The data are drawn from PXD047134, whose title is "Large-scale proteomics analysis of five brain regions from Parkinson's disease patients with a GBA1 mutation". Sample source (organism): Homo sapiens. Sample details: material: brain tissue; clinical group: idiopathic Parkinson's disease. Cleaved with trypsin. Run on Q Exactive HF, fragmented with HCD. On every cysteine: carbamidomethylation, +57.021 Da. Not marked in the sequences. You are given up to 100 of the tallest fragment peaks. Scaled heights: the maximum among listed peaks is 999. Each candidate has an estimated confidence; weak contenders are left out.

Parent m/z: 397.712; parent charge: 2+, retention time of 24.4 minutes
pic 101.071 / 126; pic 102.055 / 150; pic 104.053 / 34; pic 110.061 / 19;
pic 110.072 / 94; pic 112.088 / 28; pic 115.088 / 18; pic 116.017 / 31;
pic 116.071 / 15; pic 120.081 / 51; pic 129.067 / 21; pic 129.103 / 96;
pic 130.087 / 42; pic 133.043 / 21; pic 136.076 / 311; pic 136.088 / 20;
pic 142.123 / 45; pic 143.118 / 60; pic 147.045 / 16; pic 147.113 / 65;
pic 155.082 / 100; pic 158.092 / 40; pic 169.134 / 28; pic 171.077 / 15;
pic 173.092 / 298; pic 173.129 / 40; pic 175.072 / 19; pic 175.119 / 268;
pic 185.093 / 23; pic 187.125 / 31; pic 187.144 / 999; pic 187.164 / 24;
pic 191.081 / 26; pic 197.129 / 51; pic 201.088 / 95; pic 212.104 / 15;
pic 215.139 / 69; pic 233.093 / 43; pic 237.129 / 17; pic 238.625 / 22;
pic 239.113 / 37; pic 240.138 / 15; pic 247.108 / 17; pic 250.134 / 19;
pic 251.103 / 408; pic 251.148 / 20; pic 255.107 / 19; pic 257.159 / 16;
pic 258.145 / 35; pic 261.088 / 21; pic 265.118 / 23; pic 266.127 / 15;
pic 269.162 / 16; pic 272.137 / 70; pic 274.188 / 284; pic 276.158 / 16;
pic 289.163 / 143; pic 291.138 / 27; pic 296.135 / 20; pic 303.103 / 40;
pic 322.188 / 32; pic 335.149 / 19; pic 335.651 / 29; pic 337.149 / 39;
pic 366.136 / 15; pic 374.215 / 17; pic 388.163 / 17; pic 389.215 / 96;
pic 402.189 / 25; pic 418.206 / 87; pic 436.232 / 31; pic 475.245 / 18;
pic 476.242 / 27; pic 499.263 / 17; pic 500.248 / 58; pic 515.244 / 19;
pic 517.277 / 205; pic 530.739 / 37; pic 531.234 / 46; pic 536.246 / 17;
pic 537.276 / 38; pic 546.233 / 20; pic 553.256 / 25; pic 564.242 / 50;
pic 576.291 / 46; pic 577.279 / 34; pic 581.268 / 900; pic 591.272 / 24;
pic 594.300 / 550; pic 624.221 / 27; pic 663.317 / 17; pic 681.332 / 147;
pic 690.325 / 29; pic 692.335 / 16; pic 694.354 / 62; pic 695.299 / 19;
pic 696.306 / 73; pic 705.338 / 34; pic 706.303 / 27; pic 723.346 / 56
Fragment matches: 175.119: y1, 374.215: y3, 537.276: y4, 594.300: y5, 681.332: y6, 258.145: b3, 158.092: y1-NH3, 577.279: y5-NH3, 663.317: y6-H2O, 240.138: b3-H2O, 173.129: a2, 101.071: imm Q, 112.088: imm R-NH3, 136.076: imm Y
Suggested sequence: LSGYAQR
Confidence in the match: high
Modified residues: none
Elemental formula: C34H55N11O11
Monoisotopic mass: 793.4083 Da
Matched intensity: 21%
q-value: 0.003
Residues whose order the peaks leave open: A5-Q6